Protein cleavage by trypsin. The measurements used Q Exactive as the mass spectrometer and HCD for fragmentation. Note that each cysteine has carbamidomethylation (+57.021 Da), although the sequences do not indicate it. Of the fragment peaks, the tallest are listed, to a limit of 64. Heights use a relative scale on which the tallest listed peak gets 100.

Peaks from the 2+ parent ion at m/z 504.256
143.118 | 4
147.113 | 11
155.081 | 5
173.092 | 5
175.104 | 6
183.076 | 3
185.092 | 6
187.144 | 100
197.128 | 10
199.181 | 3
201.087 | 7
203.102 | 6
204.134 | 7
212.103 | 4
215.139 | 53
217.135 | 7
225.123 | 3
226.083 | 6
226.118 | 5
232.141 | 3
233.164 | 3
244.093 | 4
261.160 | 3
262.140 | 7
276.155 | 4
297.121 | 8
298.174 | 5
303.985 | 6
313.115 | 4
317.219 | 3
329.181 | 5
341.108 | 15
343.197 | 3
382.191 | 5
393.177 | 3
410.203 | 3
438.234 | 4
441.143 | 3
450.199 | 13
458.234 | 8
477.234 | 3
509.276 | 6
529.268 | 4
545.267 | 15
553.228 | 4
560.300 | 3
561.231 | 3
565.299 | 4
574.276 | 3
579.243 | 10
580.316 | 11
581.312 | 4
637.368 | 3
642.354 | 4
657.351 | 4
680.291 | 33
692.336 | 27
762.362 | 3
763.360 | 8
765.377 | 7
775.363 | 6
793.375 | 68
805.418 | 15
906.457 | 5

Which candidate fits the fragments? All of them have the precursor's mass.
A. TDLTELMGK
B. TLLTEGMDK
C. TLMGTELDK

Answer: B (TLLTEGMDK). Count of matched b and y ions: 3 for A, 9 for B and 5 for C.

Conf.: confident
Assigned peaks:
147.113 → y1+
187.144 → a2+
197.128 → b2-H2O+
215.139 → b2+
262.140 → y2+
393.177 → y3+
450.199 → y4+
561.231 → y5-H2O+
579.243 → y5+
680.291 → y6+
775.363 → y7-H2O+
793.375 → y7+
906.457 → y8+